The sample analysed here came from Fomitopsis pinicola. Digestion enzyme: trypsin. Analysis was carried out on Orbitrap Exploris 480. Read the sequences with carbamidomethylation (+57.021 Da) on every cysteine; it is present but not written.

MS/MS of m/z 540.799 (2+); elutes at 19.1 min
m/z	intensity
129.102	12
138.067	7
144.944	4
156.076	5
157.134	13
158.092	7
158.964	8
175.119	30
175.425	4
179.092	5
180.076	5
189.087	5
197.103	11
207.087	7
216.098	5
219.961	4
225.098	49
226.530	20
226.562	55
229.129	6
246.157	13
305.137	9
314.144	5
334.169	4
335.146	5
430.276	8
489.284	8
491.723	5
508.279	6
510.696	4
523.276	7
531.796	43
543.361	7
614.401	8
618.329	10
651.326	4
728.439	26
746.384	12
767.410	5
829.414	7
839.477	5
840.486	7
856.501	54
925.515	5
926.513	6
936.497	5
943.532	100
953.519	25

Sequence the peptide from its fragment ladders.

Precursor record: m/z 540.799 | charge 2+ | neutral mass 1079.583 Da.

y ions, from the C-terminus, starting at water plus a proton (19.018):
y1 175.119: +156.101 = R
y2 246.157: +71.038 = A
y4 430.276: +184.119 = a gap, perhaps A + L/I
y5 543.361: +113.085 = L/I
y6 614.401: +71.040 = A
y7 728.439: +114.038 = N
y8 856.501: +128.062 = Q
y9 943.532: +87.031 = S
Gap from the last y ion to MH+: 137.06 = H

b series, N-terminal end first, starting from the mass of a proton (1.007):
b2 225.098: +224.091 = a gap, perhaps H + S
b? 651.326: +426.228 = an unresolved gap

So far the sequence reads HSQNAL[184.119]AR, with masses in place of the unread parts. Mass does not tell L from I, so L stands for either.

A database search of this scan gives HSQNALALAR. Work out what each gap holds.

AL accounts for the 184.119 gap (calc. 184.121).
The peptide's calculated mass is 1079.584 Da.

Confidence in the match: 99%
Labelled peaks:
- 175.12: y1
- 246.16: y2
- 430.28: y4
- 543.36: y5
- 614.40: y6
- 728.44: y7
- 856.50: y8
- 943.53: y9
- 225.10: b2
- 651.33: b6
- 158.09: y1-NH3
- 229.13: y2-NH3
- 839.48: y8-NH3
- 925.52: y9-H2O
- 926.51: y9-NH3
- 207.09: b2-H2O
- 335.15: b3-H2O
- 197.10: a2
- 531.80: parent-H2O 2+
- 216.10: internal SQ
- 314.14: internal QNA